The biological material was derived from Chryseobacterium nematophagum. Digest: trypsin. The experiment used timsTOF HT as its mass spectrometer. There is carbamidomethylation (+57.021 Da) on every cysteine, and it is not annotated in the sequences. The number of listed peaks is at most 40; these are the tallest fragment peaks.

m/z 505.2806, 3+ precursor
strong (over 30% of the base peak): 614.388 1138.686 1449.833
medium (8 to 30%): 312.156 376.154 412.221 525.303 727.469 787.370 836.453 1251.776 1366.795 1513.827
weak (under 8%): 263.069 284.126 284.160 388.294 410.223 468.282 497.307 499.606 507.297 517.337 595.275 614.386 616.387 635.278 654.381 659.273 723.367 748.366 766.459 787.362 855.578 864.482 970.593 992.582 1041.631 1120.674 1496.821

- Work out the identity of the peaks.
  y3+ 388.294; y4+ 517.337; y5+ 614.386; y6+ 727.469; y7+ 855.578; y8+ 970.593; y9+ 1041.631; y10+ 1138.686; y11+ 1251.776; y12+ 1366.795; b2+ 263.069; b3+ 376.154; b6+ 659.273; b7+ 787.362; y10-H2O+ 1120.674; b3-CH4SO+ 312.156; b6-CH4SO+ 595.275; b7-CH4SO+ 723.367; b8-CH4SO+ 836.453; precursor-NH3+++ 499.606; precursor+ 1513.827; int. PAD 284.126; int. PADK 412.221; int. KIPE 468.282; int. PADKI 525.303

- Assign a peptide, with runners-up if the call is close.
    M(ox)DIPADKIPELKK, 99%

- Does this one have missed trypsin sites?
  No cut occurred after K7 and K12, so the count is 2.